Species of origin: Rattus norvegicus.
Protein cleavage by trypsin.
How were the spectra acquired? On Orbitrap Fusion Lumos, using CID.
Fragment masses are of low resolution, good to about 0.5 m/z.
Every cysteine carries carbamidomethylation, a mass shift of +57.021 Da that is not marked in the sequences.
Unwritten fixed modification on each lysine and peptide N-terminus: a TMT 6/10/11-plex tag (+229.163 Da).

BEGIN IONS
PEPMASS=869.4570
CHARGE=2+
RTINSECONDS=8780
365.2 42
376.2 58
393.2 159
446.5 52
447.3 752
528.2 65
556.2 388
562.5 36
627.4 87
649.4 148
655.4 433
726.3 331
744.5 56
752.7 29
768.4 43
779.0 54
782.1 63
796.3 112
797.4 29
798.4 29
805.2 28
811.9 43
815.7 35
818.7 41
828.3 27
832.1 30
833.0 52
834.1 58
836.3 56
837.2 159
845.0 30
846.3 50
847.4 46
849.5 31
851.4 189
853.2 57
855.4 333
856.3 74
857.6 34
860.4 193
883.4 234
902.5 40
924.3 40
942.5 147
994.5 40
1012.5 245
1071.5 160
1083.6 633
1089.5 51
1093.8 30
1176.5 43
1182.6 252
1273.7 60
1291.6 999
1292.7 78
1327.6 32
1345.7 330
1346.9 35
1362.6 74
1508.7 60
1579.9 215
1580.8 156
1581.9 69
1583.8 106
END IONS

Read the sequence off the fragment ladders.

The precursor appears at m/z 869.4570 with charge 2+; its neutral mass is 1736.899 Da.

y series | from C-terminus | start H2O + H+ (19.018):
y1 376.2: +357.2 = K(+229.16)
y2 447.3: +71.1 = A
y4 649.4: +202.1 = a gap, perhaps A + M, or D + S, or T + T
y5 796.3: +146.9 = F
y6 883.4: +87.1 = S
y7 1012.5: +129.1 = E
y8 1083.6: +71.1 = A
y9 1182.6: +99.0 = V
y10 1345.7: +163.1 = Y
Step from the final y ion to the whole peptide (MH+): 392.2 = Y with the terminal +229.16

b ladder (N-terminus first), start = proton (1.007):
b1 393.2: +392.2 = Y with the terminal +229.16
b2 556.2: +163.0 = Y
b3 655.4: +99.2 = V
b4 726.3: +70.9 = A
b5 855.4: +129.1 = E
b6 942.5: +87.1 = S
b7 1089.5: +147.0 = F
b8 1176.5: +87.0 = S
b9 1291.6: +115.1 = D
b10 1362.6: +71.0 = A
Last b ion to whole peptide (MH+, less water): 357.3 = K(+229.16)

The matching peptide is YYVAESFSDAK; 1736.903 Da is its calculated mass.

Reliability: firm
Assignments: {"y1": 376.2, "y2": 447.3, "y4": 649.4, "y5": 796.3, "y6": 883.4, "y7": 1012.5, "y8": 1083.6, "y9": 1182.6, "y10": 1345.7, "b1": 393.2, "b2": 556.2, "b3": 655.4, "b4": 726.3, "b5": 855.4, "b6": 942.5, "b7": 1089.5, "b8": 1176.5, "b9": 1291.6, "b10": 1362.6, "y7-H2O": 994.5, "y10-H2O": 1327.6, "b7-H2O": 1071.5, "a1": 365.2, "a2": 528.2, "a3": 627.4, "precursor-H2O++": 860.4, "y5 13C": 797.4, "b5 13C": 856.3, "b9 13C": 1292.7, "y10 13C": 1346.9}